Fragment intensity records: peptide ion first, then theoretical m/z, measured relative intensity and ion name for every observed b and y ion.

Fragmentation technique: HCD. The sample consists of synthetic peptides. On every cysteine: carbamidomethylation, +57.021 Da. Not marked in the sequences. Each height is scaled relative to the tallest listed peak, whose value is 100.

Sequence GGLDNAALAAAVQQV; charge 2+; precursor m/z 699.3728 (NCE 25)
[
118.086=10.00 "y1";
228.134=77.00 "b3";
246.145=100.00 "y2";
343.161=23.00 "b4";
374.203=79.00 "y3";
473.272=28.00 "y4";
528.241=20.00 "b6";
544.309=39.99 "y5";
599.278=23.00 "b7";
615.346=56.01 "y6";
686.383=60.99 "y7";
712.362=41.99 "b8";
783.400=38.99 "b9";
799.467=20.00 "y8";
854.437=40.99 "b10";
870.504=12.00 "y9";
925.474=71.00 "b11";
1024.542=56.98 "b12";
1152.601=30.00 "b13"
]

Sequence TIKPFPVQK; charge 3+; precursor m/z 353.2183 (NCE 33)
[
147.113=66.02 "y1";
215.139=13.00 "b2";
236.150=21.00 "y4++";
275.171=37.99 "y2";
294.181=18.01 "b5++";
358.211=3.00 "y6++";
374.240=35.01 "y3";
440.287=11.00 "b4";
471.293=100.00 "y4";
587.355=14.00 "b5";
618.361=11.00 "y5";
715.414=34.01 "y6"
]

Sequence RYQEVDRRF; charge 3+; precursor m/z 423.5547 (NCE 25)
[
239.648=100.00 "y3++";
320.172=6.06 "b2";
346.696=51.51 "y5++";
448.230=9.09 "b3";
556.778=9.09 "y8++";
577.273=27.27 "b4";
791.368=24.24 "b6"
]